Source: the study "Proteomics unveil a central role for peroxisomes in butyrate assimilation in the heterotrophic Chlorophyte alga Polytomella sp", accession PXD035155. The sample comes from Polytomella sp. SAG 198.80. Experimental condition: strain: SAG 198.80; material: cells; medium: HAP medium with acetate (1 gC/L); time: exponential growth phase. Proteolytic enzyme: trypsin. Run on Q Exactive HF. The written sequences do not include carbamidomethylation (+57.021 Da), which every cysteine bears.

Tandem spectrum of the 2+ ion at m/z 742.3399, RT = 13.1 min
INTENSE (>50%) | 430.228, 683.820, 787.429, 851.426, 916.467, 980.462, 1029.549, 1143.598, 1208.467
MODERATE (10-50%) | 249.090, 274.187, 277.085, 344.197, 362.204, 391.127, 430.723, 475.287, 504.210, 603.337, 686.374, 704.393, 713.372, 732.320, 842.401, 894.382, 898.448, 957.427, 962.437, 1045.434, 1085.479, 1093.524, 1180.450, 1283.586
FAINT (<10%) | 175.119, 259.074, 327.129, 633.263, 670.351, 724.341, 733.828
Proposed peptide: M[+15.9949]ENLEM[+15.9949]TQLGSAK, probability 99%
Monoisotopic mass: 1482.6694 Da; Share of listed intensity explained: 56%; Cleavages seen: 8 of 12; Protein match: Uncharacterized protein (PPAR00522_LOCUS16354, A0A7S0V829); Residues: 336-348; Observed mass: 1482.665 Da
Fragment ions:
249.090  a2
259.074  b2-H2O
277.085  b2
327.129  b3-CH4SO
344.197  y4-H2O
362.204  y4
391.127  b3
475.287  y5
504.210  b4
603.337  y6
686.374  y7-H2O
704.393  y7
733.828  prec-NH3 2+
787.429  y8-CH4SO
851.426  y8
916.467  y9-CH4SO
980.462  y9
1029.549  y10-CH4SO
1143.598  y11-CH4SO